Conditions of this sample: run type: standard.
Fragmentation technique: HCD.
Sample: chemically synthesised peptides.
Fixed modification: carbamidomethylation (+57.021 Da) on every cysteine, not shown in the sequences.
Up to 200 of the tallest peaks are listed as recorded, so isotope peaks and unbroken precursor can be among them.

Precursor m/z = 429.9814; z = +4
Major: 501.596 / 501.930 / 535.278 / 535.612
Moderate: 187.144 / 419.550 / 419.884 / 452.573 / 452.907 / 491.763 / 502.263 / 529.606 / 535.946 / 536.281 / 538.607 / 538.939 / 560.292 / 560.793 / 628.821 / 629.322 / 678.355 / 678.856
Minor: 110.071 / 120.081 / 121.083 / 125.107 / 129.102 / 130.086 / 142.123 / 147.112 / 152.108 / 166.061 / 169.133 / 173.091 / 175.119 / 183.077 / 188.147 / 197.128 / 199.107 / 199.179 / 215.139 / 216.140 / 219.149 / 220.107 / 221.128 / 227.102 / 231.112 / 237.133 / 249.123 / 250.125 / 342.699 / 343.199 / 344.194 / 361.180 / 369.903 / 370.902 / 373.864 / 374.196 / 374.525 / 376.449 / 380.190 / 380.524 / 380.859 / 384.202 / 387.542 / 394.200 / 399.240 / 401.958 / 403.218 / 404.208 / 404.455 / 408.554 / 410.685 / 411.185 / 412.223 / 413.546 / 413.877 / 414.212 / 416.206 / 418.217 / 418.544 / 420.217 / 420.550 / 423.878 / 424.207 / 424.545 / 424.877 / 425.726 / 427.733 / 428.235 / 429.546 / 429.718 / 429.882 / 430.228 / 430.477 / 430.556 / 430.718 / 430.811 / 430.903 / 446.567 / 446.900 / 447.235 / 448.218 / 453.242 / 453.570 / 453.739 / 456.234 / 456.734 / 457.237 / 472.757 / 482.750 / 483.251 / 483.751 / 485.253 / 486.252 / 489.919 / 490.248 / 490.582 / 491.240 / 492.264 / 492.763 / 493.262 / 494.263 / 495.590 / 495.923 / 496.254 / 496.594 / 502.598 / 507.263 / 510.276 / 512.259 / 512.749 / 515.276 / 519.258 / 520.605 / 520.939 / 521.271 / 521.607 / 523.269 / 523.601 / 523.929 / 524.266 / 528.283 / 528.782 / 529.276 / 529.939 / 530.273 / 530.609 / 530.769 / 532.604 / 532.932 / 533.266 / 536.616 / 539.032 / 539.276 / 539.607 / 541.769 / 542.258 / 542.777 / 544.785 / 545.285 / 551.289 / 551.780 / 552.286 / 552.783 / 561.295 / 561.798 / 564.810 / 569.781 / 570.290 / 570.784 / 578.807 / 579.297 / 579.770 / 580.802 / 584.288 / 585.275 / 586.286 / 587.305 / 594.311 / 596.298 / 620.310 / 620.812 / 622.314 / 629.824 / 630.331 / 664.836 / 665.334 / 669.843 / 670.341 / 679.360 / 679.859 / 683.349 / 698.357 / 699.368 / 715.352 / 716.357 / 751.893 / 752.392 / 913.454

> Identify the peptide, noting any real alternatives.
LTFVHHQRIHSGER
P(correct): 0.99

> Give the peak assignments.
175.119 y1, 361.180 y3, 448.218 y4, 585.275 y5, 698.357 y6, 427.733 y7²⁺, 491.763 y8²⁺, 560.292 y9²⁺, 373.864 y9³⁺, 628.821 y10²⁺, 419.550 y10³⁺, 678.355 y11²⁺, 452.573 y11³⁺, 751.893 y12²⁺, 501.596 y12³⁺, 376.449 y12⁴⁺, 535.278 y13³⁺, 215.139 b2, 510.276 b8²⁺, 483.251 y8-NH3²⁺, 551.289 y9-H2O²⁺, 551.780 y9-NH3²⁺, 620.310 y10-NH3²⁺, 669.843 y11-NH3²⁺, 197.128 b2-H2O, 344.194 b3-H2O, 187.144 a2, 425.726 p-NH3⁴⁺, 221.128 int. TF-CO, 231.112 int. TF-H2O, 237.133 int. VH, 249.123 int. TF, 374.196 int. VHH, 384.202 int. FVH, 485.253 int. TFVH, 110.071 immonium H, 120.081 immonium F, 121.083 immonium F isotope, 188.147 a2 isotope, 250.125 int. TF isotope, 419.884 y10³⁺ isotope, 420.217 y10³⁺ 2nd isotope, 420.550 y10³⁺ 3rd isotope, 428.235 y7²⁺ isotope, 452.907 y11³⁺ isotope, 453.242 y11³⁺ 2nd isotope, 483.751 y8-NH3²⁺ isotope, 486.252 int. TFVH isotope, 492.264 y8²⁺ isotope, 492.763 y8²⁺ 2nd isotope, 493.262 y8²⁺ 3rd isotope, 501.930 y12³⁺ isotope, 502.263 y12³⁺ 2nd isotope, 502.598 y12³⁺ 3rd isotope, 535.612 y13³⁺ isotope, 535.946 y13³⁺ 2nd isotope, 536.281 y13³⁺ 3rd isotope, 552.286 y9-NH3²⁺ isotope, 552.783 y9-NH3²⁺ 2nd isotope, 560.793 y9²⁺ isotope, 561.295 y9²⁺ 2nd isotope, 561.798 y9²⁺ 3rd isotope, 620.812 y10-NH3²⁺ isotope, 629.322 y10²⁺ isotope, 629.824 y10²⁺ 2nd isotope, 630.331 y10²⁺ 3rd isotope, 670.341 y11-NH3²⁺ isotope, 678.856 y11²⁺ isotope, 679.360 y11²⁺ 2nd isotope, 679.859 y11²⁺ 3rd isotope, 752.392 y12²⁺ isotope